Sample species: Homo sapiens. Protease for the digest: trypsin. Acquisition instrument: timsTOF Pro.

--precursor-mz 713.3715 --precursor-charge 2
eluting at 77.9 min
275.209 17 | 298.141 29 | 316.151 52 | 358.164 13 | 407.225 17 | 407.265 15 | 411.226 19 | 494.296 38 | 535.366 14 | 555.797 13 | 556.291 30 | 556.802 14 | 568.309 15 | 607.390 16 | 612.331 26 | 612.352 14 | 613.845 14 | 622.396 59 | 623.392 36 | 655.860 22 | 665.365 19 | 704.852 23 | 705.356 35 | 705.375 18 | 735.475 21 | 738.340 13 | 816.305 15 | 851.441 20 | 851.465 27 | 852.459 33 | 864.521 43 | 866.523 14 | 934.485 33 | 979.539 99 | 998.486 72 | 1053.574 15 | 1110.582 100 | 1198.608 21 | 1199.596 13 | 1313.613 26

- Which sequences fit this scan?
  DSLMDEISFLKK
Confidence in the match: 99%

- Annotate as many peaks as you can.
  * 275.209 = y2
* 535.366 = y4
* 622.396 = y5
* 735.475 = y6
* 864.521 = y7
* 979.539 = y8
* 1110.582 = y9
* 555.797 = y9^2
* 612.331 = y10^2
* 655.860 = y11^2
* 316.151 = b3
* 298.141 = b3-18
* 704.852 = precursor-17^2
* 358.164 = int. DEI
* 705.356 = precursor-17^2 13C

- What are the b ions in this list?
  b3.